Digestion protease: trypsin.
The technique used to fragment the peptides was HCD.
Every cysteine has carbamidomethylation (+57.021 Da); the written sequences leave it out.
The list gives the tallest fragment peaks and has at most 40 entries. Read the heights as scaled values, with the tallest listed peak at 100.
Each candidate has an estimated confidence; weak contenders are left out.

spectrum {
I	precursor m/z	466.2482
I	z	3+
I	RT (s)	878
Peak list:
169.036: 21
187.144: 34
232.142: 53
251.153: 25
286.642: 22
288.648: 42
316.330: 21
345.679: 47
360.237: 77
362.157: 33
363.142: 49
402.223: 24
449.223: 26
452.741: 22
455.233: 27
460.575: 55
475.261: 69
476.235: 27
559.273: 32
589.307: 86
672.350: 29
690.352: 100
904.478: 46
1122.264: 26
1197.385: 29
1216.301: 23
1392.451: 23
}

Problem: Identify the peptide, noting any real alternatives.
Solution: QNHITITNDKGR
Probability correct: 99%

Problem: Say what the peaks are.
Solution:
mz,ion
232.14,y2
286.64,y5-NH3 2+
288.65,b5-H2O 2+
345.68,y6 2+
360.24,y3
362.16,b3-H2O
363.14,b3-NH3
402.22,y7 2+
452.74,y8 2+
460.58,prec-NH3 3+
475.26,y4
589.31,y5
672.35,y6-H2O
690.35,y6
904.48,y8

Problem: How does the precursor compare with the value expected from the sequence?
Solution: Theoretical m/z = 466.2479, thus error = +0.6 ppm.

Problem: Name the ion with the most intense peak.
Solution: Identity of m/z 690.352: y6 - the last 6 residues (TNDKGR), charge 1+.

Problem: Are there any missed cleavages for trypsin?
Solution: Cleavage did not occur after K10; the total is 1.

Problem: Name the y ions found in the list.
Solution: y2, y3, y4, y5, y6, y7 and y8.